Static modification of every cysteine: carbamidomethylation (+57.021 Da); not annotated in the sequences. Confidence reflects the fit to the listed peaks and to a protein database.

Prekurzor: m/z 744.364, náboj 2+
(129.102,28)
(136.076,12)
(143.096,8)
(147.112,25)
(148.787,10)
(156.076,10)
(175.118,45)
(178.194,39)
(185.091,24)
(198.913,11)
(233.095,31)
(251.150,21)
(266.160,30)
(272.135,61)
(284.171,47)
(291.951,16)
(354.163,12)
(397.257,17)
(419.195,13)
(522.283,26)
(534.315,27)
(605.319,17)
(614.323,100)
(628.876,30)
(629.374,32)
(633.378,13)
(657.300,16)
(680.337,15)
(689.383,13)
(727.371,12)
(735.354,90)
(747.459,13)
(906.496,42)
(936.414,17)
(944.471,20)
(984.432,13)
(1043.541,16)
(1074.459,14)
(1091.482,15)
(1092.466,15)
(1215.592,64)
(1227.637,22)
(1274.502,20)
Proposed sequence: EMPSHCLVHLHK (secure)
Chemical formula: C64H102N20O17S2
Theoretical neutral mass: 1486.7173 Da
Backbone bonds with an ion: 8 of 11
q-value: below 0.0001
From protein: Protoporphyrinogen oxidase (PPOX, P50336)
Taxon: Homo sapiens
Peaks accounted for: 147.112 -> y1; 284.171 -> y2; 397.257 -> y3; 534.315 -> y4; 633.378 -> y5; 906.496 -> y7; 1043.541 -> y8; 522.283 -> y8++; 1227.637 -> y10; 614.323 -> y10++; 1091.482 -> b9; 129.102 -> y1-H2O; 266.160 -> y2-H2O; 605.319 -> y10-H2O++; 936.414 -> b8-H2O; 233.095 -> a2; 735.354 -> p-H2O++; 185.091 -> PS internal; 251.150 -> HL internal

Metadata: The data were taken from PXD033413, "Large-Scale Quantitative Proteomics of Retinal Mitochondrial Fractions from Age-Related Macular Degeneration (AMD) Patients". The specimen is from Homo sapiens. Experimental condition: material: retinal pigment epithelium, organelle-enriched fraction; clinical group: no AMD (Minnesota Grading System stage 1). Proteins were digested with trypsin. Measurements were performed with Orbitrap Fusion Lumos as the instrument.